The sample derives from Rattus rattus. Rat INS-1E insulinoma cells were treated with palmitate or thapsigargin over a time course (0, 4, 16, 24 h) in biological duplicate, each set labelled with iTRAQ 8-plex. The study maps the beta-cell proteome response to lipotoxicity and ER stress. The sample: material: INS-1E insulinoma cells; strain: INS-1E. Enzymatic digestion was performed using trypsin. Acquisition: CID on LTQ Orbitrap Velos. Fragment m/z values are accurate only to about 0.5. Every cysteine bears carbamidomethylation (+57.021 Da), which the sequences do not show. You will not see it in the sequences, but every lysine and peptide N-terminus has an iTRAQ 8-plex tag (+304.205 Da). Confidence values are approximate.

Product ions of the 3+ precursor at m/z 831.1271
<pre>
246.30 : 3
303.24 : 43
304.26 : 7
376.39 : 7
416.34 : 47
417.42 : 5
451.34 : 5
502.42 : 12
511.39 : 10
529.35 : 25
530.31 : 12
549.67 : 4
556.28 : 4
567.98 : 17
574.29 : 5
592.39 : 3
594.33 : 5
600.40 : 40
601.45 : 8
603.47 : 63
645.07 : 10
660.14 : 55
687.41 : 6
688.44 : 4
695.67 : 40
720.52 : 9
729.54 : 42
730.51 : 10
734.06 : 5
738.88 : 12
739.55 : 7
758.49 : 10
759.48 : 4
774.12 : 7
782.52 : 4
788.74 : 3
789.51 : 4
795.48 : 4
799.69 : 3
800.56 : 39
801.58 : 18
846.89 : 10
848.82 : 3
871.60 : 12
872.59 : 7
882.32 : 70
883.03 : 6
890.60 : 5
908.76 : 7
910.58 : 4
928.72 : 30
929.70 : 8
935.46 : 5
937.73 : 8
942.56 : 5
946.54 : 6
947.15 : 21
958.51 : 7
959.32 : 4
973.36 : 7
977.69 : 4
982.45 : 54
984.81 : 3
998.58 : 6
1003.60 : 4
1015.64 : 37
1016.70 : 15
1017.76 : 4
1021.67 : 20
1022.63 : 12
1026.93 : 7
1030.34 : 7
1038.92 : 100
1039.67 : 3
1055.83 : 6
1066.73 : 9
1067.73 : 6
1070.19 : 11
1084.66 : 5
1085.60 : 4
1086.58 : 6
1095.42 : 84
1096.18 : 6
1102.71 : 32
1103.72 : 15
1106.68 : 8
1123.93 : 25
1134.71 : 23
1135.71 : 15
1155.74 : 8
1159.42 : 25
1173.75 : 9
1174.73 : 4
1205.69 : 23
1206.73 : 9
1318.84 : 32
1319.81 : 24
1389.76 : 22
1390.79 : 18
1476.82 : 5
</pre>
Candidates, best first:
  AESGASTILALASSQAEALLGAR: 99%
PTMs: only the fixed ones | Elemental formula: C99[13C]7H183N30[15N]O37 | Theoretical neutral mass: 2490.3596 Da | Bond coverage: 18 of 22 | Precursor neutral mass: 2490.359 Da | Order not shown by the fragments: E2-S3, G4-A5, S6-I8
Peak assignments: {"246.30": "y2", "303.24": "y3", "416.34": "y4", "529.35": "y5", "600.40": "y6", "729.54": "y7", "800.56": "y8", "928.72": "y9", "1015.64": "y10", "1102.71": "y11", "1173.75": "y12", "376.39": "b1", "592.39": "b3", "720.52": "b5", "1021.67": "b8", "1134.71": "b9", "567.98": "b9++", "1205.69": "b10", "603.47": "b10++", "1318.84": "b11", "660.14": "b11++", "1389.76": "b12", "695.67": "b12++", "1476.82": "b13", "738.88": "b13++", "846.89": "b15++", "882.32": "b16++", "946.54": "b17++", "982.45": "b18++", "1038.92": "b19++", "1095.42": "b20++", "1123.93": "b21++", "1159.42": "b22++", "910.58": "y9-H2O", "998.58": "y10-NH3", "1084.66": "y11-H2O", "1155.74": "y12-H2O", "574.29": "b3-H2O", "789.51": "b6-H2O", "890.60": "b7-H2O", "1003.60": "b8-H2O", "937.73": "b17-H2O++", "1106.68": "a9", "511.39": "y5-H2O or b8++", "417.42": "y4 iso1", "530.31": "y5 iso1", "601.45": "y6 iso1", "730.51": "y7 iso1", "801.58": "y8 iso1", "929.70": "y9 iso1", "1016.70": "y10 iso1", "1022.63": "b8 iso1", "1103.72": "y11 iso1", "1135.71": "b9 iso1", "1174.73": "y12 iso1", "1206.73": "b10 iso1", "1319.81": "b11 iso1", "1390.79": "b12 iso1"}